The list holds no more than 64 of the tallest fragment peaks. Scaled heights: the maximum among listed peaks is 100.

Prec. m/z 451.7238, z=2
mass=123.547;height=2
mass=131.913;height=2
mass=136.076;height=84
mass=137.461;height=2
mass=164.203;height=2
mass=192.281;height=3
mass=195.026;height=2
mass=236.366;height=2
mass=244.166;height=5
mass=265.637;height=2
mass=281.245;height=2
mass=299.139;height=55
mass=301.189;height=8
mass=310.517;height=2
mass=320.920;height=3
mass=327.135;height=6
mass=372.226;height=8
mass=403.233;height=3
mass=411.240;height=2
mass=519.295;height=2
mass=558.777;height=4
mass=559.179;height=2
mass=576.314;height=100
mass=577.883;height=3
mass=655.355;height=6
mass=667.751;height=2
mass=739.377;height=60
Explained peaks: [(136.076, "imm. Y"), (244.166, "y2"), (299.139, "a2"), (301.189, "y3"), (327.135, "b2"), (372.226, "y4"), (519.295, "y5"), (576.314, "y6"), (739.377, "y7")]
Top hit: YYGFAGPK [almost certain]
Modifications: none; Formula: C45H59N9O11; Calculated monoisotopic mass: 901.4334 Da; Cleavages seen: 6 of 7; Protein match: Mitochondrial phosphate carrier protein (MIR1, P23641); Location: 198-205; Neutral mass: 901.433 Da; Order taken from the database: P7-K8

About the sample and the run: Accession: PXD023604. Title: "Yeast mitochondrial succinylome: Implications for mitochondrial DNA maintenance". The sample was taken from Saccharomyces cerevisiae. Experimental condition: material: mitochondria (mitoplasts); genotype: wild type; extract: anti-succinyllysine enrichment. Cleavage enzyme: trypsin. Precursors were fragmented using HCD; instrument: LTQ Orbitrap Elite.